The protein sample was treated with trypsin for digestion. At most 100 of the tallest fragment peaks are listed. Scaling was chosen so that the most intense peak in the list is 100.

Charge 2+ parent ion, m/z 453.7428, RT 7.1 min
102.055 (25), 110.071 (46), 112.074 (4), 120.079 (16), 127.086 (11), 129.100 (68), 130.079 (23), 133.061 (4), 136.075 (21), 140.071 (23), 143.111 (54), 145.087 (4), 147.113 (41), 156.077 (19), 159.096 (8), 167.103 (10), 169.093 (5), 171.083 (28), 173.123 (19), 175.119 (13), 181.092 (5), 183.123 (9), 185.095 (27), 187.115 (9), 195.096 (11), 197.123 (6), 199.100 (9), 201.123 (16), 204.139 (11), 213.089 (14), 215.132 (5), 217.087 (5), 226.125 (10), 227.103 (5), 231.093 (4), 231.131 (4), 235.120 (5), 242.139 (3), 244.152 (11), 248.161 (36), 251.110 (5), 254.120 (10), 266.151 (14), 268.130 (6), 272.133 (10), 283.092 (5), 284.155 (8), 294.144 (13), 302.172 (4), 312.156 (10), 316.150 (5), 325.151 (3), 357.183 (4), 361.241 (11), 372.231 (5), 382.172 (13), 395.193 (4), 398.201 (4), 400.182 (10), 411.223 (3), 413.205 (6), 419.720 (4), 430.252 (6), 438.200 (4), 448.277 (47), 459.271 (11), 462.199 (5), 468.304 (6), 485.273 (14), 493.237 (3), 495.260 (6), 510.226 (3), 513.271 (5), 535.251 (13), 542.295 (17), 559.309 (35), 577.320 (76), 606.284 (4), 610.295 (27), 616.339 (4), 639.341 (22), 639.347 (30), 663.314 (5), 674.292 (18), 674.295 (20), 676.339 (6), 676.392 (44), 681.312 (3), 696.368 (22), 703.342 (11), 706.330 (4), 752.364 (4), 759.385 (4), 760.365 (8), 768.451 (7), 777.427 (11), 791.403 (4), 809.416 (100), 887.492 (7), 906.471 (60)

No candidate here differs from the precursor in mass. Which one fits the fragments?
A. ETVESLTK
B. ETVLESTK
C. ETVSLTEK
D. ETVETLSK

A fits best. Matched b and y fragment ions: 8 for A, 6 for B, 5 for C and 6 for D.

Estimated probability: 0.99
Marked peaks: 102.055 is a1, 147.113 is y1, 213.089 is b2-H2O, 231.131 is y2-NH3, 248.161 is y2, 302.172 is a3, 312.156 is b3-H2O, 316.150 is internal-VES, 361.241 is y3, 448.277 is y4, 559.309 is y5-H2O, 577.320 is y5, 676.392 is y6, 760.365 is b7, 777.427 is y7